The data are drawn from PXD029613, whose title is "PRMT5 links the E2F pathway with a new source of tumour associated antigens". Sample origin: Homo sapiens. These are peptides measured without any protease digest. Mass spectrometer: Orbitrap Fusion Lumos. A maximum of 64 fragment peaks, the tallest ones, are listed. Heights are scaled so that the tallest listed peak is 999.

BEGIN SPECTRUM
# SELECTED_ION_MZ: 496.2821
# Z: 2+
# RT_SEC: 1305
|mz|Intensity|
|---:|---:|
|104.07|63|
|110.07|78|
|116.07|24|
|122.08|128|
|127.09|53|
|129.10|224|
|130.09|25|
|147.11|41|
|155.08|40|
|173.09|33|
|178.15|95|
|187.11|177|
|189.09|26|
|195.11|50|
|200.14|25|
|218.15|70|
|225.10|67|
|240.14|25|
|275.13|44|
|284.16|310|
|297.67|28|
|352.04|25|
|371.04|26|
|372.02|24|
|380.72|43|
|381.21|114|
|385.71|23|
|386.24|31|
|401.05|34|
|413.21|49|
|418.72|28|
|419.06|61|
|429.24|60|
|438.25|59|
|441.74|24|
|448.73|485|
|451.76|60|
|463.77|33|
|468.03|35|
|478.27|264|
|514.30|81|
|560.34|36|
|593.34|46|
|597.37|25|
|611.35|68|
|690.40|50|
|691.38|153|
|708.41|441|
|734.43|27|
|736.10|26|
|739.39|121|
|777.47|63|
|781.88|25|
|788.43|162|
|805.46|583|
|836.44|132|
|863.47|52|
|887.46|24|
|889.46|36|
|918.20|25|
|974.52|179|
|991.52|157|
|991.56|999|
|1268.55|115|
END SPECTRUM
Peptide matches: {"KEKQPPPPA": "99%"}
Mass error: -0.2 ppm | Bond coverage: 8 of 8 | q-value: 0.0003
Labelled peaks: 187.11 y2, 240.14 b2-H2O, 284.16 y3, 297.67 b5-NH3 2+, 381.21 y4, 386.24 b3, 451.76 b8 2+, 478.27 y5, 514.30 b4, 593.34 b5-H2O, 611.35 b5, 690.40 b6-H2O, 691.38 b6-NH3, 708.41 b6, 734.43 y7, 777.47 a7, 788.43 b7-NH3, 805.46 b7, 863.47 y8, 991.56 precursor